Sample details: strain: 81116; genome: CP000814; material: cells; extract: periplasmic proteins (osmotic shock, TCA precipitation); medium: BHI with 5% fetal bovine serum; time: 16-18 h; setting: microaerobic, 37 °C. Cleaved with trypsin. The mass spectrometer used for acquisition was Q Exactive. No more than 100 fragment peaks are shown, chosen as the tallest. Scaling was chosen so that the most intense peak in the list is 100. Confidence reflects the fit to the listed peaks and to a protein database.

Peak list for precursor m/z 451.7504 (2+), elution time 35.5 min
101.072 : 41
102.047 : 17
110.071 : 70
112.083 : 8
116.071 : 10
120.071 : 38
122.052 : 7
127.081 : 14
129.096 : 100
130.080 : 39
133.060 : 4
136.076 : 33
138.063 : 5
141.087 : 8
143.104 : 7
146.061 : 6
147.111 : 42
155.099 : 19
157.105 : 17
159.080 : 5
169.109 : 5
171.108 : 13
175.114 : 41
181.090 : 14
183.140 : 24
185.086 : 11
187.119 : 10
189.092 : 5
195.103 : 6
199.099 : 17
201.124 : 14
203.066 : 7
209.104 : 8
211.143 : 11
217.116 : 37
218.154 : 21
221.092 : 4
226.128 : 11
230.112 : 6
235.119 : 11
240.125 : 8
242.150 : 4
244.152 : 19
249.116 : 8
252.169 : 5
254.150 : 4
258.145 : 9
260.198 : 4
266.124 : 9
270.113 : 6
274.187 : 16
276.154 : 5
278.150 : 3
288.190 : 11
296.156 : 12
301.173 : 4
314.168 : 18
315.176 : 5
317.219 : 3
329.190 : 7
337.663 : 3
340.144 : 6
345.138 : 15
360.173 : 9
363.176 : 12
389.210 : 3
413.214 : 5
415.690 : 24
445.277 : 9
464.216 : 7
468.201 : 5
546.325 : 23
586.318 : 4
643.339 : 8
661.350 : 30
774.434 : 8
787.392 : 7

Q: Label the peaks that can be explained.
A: 147.111 y1 +K, 317.219 y3 +VA, 445.277 y5 +AG, 546.325 y6 +T, 661.350 y7 +D, 774.434 y8 +L, 242.150 b3 +GAL, 201.124 y2-NH3, 643.339 y7-H2O, 101.072 a2

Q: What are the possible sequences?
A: GALDTAGVAK 99%

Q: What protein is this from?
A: Small ribosomal subunit protein uS12 (rpsL, A8FKR5), residues 100 to 109.

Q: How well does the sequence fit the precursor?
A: The calculated m/z is 451.7507, so the error is -0.7 ppm.

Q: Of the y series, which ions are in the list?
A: y1, y3, y5, y6, y7 and y8.

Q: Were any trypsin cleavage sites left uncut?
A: There are none.